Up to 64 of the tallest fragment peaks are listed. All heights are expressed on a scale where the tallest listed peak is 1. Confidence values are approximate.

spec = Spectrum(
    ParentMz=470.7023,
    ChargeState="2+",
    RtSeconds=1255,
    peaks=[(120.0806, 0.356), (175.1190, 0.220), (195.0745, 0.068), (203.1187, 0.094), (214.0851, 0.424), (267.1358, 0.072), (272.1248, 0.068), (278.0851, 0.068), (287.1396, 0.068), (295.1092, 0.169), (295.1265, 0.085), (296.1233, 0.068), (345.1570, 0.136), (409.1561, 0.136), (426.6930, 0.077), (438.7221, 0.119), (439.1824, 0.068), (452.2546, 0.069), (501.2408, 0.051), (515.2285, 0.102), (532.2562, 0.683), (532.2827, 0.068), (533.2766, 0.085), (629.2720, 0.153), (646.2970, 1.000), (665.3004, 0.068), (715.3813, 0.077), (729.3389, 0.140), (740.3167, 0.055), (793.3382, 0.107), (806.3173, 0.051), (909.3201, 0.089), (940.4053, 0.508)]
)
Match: FM(ox)NPMER
Conf.: 0.99
Could also be: -
Modified residues: oxidation on M2
Chemical formula: C39H61N11O12S2
Calculated monoisotopic mass: 939.3943 Da
Explained intensity: 67%
Measured neutral mass: 939.390 Da
Peak annotations:
120.08 → imm F
175.12 → y(1)
287.14 → y(2)-NH3
295.11 → b(2)
345.16 → b(3)-CH4SO
409.16 → b(3)
515.23 → y(4)-NH3
532.26 → y(4)
629.27 → y(5)-NH3
646.30 → y(5)
729.34 → y(6)-CH4SO
793.34 → y(6)
940.41 → precursor

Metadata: Sample: Schistosoma haematobium. Conditions of this sample: run type: fraction series; strain: Egyptian strain; extract: OFFGEL fraction, trypsin digest; fraction: 10. Proteolysis: trypsin. The data come from TripleTOF 5600.